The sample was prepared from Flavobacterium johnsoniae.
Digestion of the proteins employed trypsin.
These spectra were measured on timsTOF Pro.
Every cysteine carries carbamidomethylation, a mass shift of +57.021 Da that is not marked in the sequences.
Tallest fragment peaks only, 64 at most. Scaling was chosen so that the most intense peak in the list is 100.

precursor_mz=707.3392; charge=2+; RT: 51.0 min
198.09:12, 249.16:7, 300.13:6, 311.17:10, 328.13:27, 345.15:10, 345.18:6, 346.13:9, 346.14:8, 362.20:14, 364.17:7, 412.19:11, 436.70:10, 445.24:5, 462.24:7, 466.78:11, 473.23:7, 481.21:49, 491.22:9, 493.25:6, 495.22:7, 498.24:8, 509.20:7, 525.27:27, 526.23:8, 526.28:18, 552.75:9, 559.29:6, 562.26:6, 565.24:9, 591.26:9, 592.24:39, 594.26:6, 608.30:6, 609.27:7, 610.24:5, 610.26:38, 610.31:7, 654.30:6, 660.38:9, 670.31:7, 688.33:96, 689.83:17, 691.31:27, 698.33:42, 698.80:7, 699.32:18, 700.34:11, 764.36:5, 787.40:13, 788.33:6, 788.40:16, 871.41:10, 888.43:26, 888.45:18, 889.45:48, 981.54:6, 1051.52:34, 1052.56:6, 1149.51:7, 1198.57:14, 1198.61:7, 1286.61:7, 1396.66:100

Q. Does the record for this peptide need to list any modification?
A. No modifications to list.

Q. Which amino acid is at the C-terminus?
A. K (lysine).

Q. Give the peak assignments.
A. 362.20 y3 +NTK, 525.27 y4 +Y, 688.33 y5 +Y, 787.40 y6 +V, 888.45 y7 +T, 1051.52 y8 +Y, 1198.57 y9 +F, 526.23 b4, 345.18 y3-NH3, 670.31 y5-H2O, 346.14 b3-NH3, 509.20 b4-NH3, 609.27 b5-H2O, 610.24 b5-NH3, 871.41 b7-H2O, 1149.51 b9-NH3, 498.24 a4, 698.33 prec-H2O++, 412.19 internal FYT

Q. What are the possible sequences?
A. QSFYTVYYNTK (very high, 99%)

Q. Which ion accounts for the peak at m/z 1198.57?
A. mz=1198.57; ion=y9; description=the last 9 residues (FYTVYYNTK), charge 1+

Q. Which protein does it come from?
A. Outer membrane protein, cobalt-zinc-cadmium efflux system (SAMN05444388_1216, A0A1M5VY65), residues 132 to 142 (other genes whose proteins hold it: 1).